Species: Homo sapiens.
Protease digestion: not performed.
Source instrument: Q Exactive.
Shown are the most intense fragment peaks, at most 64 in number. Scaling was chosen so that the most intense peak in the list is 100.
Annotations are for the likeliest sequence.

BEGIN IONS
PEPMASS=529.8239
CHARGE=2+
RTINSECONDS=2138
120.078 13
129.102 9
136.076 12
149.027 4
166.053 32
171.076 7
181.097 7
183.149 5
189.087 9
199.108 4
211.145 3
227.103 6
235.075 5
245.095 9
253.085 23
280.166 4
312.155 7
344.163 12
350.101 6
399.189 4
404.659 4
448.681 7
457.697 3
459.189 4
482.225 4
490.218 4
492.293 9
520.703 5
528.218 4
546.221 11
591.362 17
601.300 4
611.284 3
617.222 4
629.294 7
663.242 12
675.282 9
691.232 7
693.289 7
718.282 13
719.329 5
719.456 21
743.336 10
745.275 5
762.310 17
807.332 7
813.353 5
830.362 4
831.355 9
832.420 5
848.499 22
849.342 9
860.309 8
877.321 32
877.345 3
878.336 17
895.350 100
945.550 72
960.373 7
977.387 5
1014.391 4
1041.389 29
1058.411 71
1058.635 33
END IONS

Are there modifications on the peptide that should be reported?
No modification to report.

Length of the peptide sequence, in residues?
Length: 9 residues.

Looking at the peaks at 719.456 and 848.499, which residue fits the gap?
For a gap of 129.043, the match is glutamate (E), with residue mass 129.043.

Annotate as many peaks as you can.
y4 = 492.293; y5 = 591.362; y6 = 719.456; y7 = 848.499; y8 = 945.550; b2 = 211.145; a2 = 183.149; parent = 1058.635

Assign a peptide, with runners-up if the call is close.
LPEKVARVF
Probability correct: 99%

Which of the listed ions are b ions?
b2.

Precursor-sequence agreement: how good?
The m/z calculates to 529.8215, so the error is +4.6 ppm.